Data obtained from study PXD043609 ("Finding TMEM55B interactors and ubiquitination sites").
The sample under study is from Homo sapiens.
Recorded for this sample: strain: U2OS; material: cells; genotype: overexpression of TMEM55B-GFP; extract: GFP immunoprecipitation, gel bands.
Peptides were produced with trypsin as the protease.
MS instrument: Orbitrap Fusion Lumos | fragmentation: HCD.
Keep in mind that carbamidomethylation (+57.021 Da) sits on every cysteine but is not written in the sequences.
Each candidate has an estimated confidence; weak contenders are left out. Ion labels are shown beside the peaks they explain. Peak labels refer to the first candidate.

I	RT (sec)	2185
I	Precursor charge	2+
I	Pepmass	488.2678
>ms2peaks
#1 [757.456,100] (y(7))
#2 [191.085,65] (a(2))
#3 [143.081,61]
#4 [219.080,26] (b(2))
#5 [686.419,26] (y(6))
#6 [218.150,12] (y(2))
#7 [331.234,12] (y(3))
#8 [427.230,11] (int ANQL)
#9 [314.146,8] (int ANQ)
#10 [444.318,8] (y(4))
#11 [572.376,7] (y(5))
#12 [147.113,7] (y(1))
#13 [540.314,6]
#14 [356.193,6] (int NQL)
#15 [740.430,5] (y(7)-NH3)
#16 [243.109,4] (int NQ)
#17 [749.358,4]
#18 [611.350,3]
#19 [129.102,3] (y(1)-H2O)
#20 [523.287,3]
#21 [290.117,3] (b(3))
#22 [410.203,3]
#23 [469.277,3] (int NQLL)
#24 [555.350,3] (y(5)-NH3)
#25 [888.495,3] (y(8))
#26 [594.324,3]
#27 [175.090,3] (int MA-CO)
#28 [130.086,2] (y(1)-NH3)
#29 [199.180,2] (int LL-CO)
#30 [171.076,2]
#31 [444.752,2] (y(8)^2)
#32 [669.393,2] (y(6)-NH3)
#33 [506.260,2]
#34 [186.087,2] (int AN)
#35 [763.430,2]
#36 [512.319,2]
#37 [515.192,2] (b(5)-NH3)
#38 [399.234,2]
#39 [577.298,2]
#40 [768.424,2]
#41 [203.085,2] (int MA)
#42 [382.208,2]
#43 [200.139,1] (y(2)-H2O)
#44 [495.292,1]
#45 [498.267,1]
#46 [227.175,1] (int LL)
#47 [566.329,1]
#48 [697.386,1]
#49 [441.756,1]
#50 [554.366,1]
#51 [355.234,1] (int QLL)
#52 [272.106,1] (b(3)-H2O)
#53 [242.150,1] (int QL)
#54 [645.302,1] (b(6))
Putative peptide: SMANQLLAK (very strong, 99%)
Error: -0.9 ppm; Backbone bonds with an ion: 8 of 8; From protein: [F-actin]-monooxygenase MICAL2 (MICAL2, O94851); Location: 717-725; Measured neutral mass: 974.521 Da